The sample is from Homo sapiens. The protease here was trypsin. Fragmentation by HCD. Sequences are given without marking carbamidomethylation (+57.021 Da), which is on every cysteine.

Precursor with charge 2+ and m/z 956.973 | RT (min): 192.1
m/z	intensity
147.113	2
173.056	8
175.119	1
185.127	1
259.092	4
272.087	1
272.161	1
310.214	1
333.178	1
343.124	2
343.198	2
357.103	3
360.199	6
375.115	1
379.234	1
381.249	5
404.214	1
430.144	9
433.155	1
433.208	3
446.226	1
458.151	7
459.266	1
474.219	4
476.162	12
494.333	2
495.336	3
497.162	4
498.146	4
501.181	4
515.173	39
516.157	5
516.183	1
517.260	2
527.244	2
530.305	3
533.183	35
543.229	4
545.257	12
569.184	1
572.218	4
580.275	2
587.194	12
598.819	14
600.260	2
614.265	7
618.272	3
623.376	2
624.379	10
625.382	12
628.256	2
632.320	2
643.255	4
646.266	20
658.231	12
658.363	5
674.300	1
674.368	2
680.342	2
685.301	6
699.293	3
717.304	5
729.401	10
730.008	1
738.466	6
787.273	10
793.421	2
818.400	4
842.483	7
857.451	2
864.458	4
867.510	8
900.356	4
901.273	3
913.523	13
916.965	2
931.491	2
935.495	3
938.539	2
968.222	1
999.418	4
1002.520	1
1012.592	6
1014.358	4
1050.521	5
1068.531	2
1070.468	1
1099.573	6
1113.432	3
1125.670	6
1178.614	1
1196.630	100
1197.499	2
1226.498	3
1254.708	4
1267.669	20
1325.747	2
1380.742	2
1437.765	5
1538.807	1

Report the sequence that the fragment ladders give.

With m/z 956.973 and charge 2+, the precursor has a neutral mass of 1911.931 Da.

y ions in order from the C-terminus, measured from water plus a proton (19.018):
y1 147.113: +128.095 = K
y? 333.178: +186.065 = a gap that fits W, or A + D, or E + G (order open)
y? 404.214: +71.036 = A
y? 632.320: +228.106 = a gap that fits D + L/I, or E + V, or M + P (order open)
y? 818.400: +186.080 = W
y? 931.491: +113.091 = L/I
y? 1002.520: +71.029 = A
y? 1099.573: +97.053 = P
y? 1196.630: +97.057 = P
y? 1267.669: +71.039 = A
y? 1380.742: +113.073 = L/I
y? 1437.765: +57.023 = G
y? 1538.807: +101.042 = T
Remaining mass between the last y ion and MH+: 374.13 = residues not identified by this step

b ions, from the N-terminus, starting at a proton (1.007):
b? 173.056: +172.049 = a gap that fits D + G (order open)
b? 375.115: +202.059 = a gap that fits A + M, or D + S (order open)
b? 476.162: +101.047 = T
b? 533.183: +57.021 = G
b? 646.266: +113.083 = L/I
b? 717.304: +71.038 = A

Together the steps give [gap 172.049][gap 202.059]TGLAPPALW[gap 228.106]A[gap 186.065]K, with each open stretch written as its mass. Each L may be isoleucine.

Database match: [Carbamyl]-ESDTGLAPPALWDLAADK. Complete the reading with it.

- [Carbamyl]-E: calculated 172.048, observed 172.049
- SD: calculated 202.059, observed 202.059
- DL: calculated 228.111, observed 228.106
- AD: calculated 186.064, observed 186.065
The peptide's calculated mass is 1911.921 Da.

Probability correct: 0.90
Marked peaks: 147.113 = y1 +K, 333.178 = y3 +AD, 404.214 = y4 +A, 632.320 = y6 +DL, 818.400 = y7 +W, 931.491 = y8 +L, 1002.520 = y9 +A, 1099.573 = y10 +P, 1196.630 = y11 +P, 598.819 = y11++, 1267.669 = y12 +A, 1380.742 = y13 +L, 1437.765 = y14 +G, 1538.807 = y15 +T, 173.056 = b1 +[Carbamyl]-E, 375.115 = b3 +SD, 476.162 = b4 +T, 533.183 = b5 +G, 646.266 = b6 +L, 717.304 = b7 +A, 1178.614 = y11-H2O, 357.103 = b3-H2O, 458.151 = b4-H2O, 515.173 = b5-H2O, 628.256 = b6-H2O, 699.293 = b7-H2O, 618.272 = a6, 185.127 = int LA, 272.161 = int TGL, 343.198 = int TGLA, 379.234 = int LAPP, 680.342 = int PPALWD